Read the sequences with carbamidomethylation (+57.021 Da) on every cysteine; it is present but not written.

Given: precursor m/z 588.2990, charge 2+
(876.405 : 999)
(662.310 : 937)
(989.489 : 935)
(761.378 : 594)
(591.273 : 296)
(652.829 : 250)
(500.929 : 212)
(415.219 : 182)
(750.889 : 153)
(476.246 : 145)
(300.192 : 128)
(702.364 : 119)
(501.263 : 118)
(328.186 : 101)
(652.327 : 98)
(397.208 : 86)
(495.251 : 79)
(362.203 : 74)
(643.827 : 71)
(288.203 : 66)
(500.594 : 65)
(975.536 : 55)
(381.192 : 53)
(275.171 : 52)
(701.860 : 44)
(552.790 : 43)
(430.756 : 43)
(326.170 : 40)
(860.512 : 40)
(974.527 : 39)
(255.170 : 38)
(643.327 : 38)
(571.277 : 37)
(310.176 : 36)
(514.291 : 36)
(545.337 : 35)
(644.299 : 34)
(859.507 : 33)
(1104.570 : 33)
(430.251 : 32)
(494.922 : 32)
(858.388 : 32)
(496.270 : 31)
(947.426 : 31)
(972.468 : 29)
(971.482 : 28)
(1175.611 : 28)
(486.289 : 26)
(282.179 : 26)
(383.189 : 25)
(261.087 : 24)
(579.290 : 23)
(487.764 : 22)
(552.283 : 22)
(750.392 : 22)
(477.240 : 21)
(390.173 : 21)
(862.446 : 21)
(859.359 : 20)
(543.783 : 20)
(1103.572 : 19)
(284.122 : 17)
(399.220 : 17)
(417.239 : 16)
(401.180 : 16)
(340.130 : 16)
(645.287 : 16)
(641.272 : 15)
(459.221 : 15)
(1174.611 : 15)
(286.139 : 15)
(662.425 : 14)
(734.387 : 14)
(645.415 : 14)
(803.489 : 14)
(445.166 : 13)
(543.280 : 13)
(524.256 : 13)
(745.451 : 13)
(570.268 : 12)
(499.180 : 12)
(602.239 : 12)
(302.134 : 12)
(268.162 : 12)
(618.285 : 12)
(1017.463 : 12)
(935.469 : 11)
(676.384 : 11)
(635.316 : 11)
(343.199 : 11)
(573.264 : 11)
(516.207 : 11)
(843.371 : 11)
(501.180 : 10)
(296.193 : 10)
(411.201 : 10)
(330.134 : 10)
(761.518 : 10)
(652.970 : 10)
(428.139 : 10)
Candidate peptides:
1. SVLDVADNSGAK, probability 99%
Modifications: none; Formula: C48H82N14O20; Calculated mass: 1174.5830 Da; Matched intensity: 66%; Protein: Large ribosomal subunit protein uL14 (rplN, Q1D765); Residues: 6-17; Protein's organism: Myxococcus xanthus; Measured neutral mass: 1174.583 Da; Specificity: one end was not made by the enzyme; Order not shown by the fragments: S1-V2, G10-K12
Annotation: 876.405 -> y_9 | 662.310 -> y_7 | 989.489 -> y_10 | 761.378 -> y_8 | 591.273 -> y_6 | 415.219 -> b_4 | 476.246 -> y_5 | 300.192 -> b_3 | 328.186 -> VLD internal | 397.208 -> b_4-H2O | 495.251 -> y_10++ | 362.203 -> y_4 | 381.192 -> y_8++ | 275.171 -> y_3 | 514.291 -> b_5 | 644.299 -> y_7-H2O | 858.388 -> y_9-H2O | 972.468 -> y_10-NH3 | 971.482 -> y_10-H2O | 486.289 -> a_5 | 282.179 -> b_3-H2O | 579.290 -> precursor-H2O++ | 645.287 -> y_7-NH3 | 459.221 -> y_5-NH3 | 286.139 -> DVA internal | 573.264 -> y_6-H2O

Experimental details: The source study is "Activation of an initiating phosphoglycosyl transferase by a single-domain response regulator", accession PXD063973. Sampled organism(s): Myxococcus xanthus DK 1622. Recorded for this sample: strain: DK1622 background; material: cells. Cleaved with trypsin. The measurements used Orbitrap Exploris 480 as the mass spectrometer and HCD for fragmentation.